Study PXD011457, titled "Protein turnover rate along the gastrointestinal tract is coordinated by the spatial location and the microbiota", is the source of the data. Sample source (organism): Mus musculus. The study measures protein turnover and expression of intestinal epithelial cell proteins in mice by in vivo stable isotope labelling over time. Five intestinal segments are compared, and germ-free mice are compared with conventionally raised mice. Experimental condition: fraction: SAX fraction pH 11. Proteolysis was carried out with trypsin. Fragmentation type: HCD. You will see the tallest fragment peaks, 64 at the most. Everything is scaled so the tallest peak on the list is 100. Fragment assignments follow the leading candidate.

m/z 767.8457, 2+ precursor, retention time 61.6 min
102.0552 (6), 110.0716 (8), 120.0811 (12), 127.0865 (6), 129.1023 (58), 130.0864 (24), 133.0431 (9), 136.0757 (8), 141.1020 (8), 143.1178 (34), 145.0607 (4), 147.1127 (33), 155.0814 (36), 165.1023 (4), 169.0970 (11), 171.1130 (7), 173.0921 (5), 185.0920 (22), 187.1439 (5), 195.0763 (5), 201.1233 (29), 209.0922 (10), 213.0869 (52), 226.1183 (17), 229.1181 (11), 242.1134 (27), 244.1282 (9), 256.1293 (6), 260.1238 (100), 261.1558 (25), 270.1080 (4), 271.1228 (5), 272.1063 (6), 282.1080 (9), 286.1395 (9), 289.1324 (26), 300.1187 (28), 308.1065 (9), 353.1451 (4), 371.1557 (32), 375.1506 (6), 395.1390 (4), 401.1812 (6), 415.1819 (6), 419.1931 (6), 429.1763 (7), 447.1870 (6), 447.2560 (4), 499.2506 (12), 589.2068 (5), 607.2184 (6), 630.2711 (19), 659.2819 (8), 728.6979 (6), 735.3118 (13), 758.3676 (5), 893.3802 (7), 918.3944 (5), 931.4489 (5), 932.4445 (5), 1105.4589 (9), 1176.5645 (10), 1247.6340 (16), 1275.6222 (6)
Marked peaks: y3 at 260.1238, y4 at 375.1506, y7 at 630.2711, y8 at 758.3676, y9 at 918.3944, b2 at 171.1130, y2-H2O at 145.0607, y3-H2O at 242.1134, a2 at 143.1178, int(PAS) at 256.1293, int(DPG) at 270.1080, int(PDS-H2O) at 282.1080, int(PDS) at 300.1187, int(PASD) at 371.1557, int(SFC(+57.02)) at 395.1390, int(PDSF) at 447.1870, int(PDSFC(+57.02)) at 607.2184, int(PDSFC(+57.02)K) at 735.3118, Imm-F at 120.0811, Imm-C(cam) at 133.0431
Leading candidate: GLPDSFC(+57.02)KPASDPGS
Confidence: high
Molecular formula: C65H99N17O24S
Calculated mass: 1533.6770 Da
Error: -0.1 ppm
Share of listed intensity explained: 37%
Bonds covered: 6 of 14
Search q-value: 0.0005
Protein match: N-acetylglutamate synthase, mitochondrial (Nags, Q8R4H7)
Residues: 513-527
Order taken from the database: G1-L2, P3-F6, P9-S11, P13-S15
Further peaks fit a co-eluting peptide: DLGEIGRGAYGSVNK, charge 2, m/z 768.39; its peaks: y1 at 147.1127, b2 at 229.1181, y2 at 261.1558, b3 at 286.1395, b4 at 415.1819, y4 at 447.2560, b12 at 1176.5645